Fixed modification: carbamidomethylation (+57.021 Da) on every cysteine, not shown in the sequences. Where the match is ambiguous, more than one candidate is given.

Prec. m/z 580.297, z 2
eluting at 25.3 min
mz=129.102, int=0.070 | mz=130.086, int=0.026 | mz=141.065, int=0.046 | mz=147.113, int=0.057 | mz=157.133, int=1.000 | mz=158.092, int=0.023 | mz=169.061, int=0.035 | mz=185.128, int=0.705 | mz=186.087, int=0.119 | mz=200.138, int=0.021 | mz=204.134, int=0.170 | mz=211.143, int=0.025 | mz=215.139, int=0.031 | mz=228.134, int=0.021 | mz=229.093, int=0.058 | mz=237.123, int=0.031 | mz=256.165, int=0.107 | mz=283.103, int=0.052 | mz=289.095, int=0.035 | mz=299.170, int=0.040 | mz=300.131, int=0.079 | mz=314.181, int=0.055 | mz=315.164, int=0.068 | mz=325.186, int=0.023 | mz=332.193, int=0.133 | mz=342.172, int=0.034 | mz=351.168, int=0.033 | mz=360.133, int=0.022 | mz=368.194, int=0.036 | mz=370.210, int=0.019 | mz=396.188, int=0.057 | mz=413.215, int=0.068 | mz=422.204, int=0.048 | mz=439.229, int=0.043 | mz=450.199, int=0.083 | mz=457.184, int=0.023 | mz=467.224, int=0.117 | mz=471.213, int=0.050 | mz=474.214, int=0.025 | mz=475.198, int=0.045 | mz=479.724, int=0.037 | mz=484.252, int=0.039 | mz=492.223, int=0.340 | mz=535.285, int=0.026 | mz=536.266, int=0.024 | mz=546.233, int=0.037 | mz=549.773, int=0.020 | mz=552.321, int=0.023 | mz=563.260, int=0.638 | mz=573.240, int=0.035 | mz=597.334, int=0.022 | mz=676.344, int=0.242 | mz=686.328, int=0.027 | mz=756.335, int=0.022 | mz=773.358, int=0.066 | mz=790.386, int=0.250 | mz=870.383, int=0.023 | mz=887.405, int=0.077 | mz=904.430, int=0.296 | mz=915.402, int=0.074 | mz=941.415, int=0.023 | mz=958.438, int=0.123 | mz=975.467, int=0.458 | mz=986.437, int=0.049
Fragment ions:
| m/z | ion |
|---|---|
| 147.113 | y(1) +K |
| 204.134 | y(2) +G |
| 332.193 | y(3) +Q |
| 492.223 | y(4) +C |
| 563.260 | y(5) +A |
| 676.344 | y(6) +L |
| 790.386 | y(7) +N |
| 904.430 | y(8) +N |
| 975.467 | y(9) +A |
| 185.128 | b(2) +AL |
| 256.165 | b(3) +A |
| 370.210 | b(4) +N |
| 484.252 | b(5) +N |
| 597.334 | b(6) +L |
| 129.102 | y(1)-H2O |
| 130.086 | y(1)-NH3 |
| 314.181 | y(3)-H2O |
| 315.164 | y(3)-NH3 |
| 474.214 | y(4)-H2O |
| 475.198 | y(4)-NH3 |
| 546.233 | y(5)-NH3 |
| 773.358 | y(7)-NH3 |
| 887.405 | y(8)-NH3 |
| 958.438 | y(9)-NH3 |
| 479.724 | y(9)-NH3²⁺ |
| 536.266 | y(10)-NH3²⁺ |
| 467.224 | b(5)-NH3 |
| 157.133 | a(2) |
| 158.092 | AN-CO internal |
| 186.087 | AN internal |
| 200.138 | NL-CO internal |
| 228.134 | NL internal |
| 229.093 | NN internal |
| 289.095 | CQ internal |
| 299.170 | LAN internal |
| 300.131 | ANN internal |
| 360.133 | ACQ internal |
| 413.215 | LANN internal |
Rank 1: ALANNLACQGK, probability 0.99
Modified residues: only the fixed ones
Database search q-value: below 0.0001
Source protein: Fructose-bisphosphate aldolase (ALDOAA, E6ZH34)
Protein's organism: Dicentrarchus labrax
Precursor neutral mass: 1158.579 Da

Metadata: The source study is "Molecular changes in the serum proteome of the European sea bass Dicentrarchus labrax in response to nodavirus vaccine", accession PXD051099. The sample under study is from Dicentrarchus labrax. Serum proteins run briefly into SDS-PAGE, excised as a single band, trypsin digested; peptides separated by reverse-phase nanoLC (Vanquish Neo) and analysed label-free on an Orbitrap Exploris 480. Sample conditions: material: blood serum. The proteins were cleaved with trypsin. MS/MS acquired on Orbitrap Exploris 480.